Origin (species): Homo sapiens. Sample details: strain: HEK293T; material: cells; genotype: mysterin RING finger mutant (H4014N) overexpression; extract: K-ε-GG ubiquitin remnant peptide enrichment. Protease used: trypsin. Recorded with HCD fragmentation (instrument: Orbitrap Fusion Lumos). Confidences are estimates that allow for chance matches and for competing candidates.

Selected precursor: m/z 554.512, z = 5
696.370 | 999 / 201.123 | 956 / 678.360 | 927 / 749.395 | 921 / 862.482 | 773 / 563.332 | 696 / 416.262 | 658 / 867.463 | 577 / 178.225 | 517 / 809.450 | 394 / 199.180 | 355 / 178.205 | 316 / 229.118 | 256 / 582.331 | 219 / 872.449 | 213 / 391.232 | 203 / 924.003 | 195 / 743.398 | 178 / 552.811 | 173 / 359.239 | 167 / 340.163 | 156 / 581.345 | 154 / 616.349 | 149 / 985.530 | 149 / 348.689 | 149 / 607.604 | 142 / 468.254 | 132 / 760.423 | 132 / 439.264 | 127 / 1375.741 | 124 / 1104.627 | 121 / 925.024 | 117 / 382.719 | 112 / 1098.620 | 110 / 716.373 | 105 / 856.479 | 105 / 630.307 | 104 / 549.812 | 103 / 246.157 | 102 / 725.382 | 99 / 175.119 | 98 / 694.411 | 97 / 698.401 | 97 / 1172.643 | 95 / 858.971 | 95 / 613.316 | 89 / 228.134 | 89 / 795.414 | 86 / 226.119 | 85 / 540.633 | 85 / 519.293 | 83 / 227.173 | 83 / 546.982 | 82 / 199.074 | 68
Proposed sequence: DLKPQNLLIDDKGTIK[+114.0429]LADFGLAR
ID confidence: very high
Mods: a diglycine remnant of ubiquitin on K16
Elemental formula: C123H206N34O38
Calculated mass: 2767.5232 Da
Intensity explained: 68%
Protein match: Cyclin-dependent kinase 1 (CDK1, P06493)
Residues: 128-151
Organism: Homo sapiens
Precursor neutral mass: 2767.524 Da
Explained peaks:
y1	175.119
a2	201.123
internal-PQ	226.119
internal-NL	228.134
b2	229.118
y2	246.157
internal-PQN	340.163
b6^2+	348.689
y3	359.239
y4	416.262
internal-KPQN	468.254
y9^2+	552.811
y5	563.332
b5	582.331
y16^3+	616.349
y6	678.360
b6	696.370
y7	749.395
b7	809.450
y8	862.482
y15^2+	867.463
y16^2+	924.003
y9	1104.627
b12-H2O	1375.741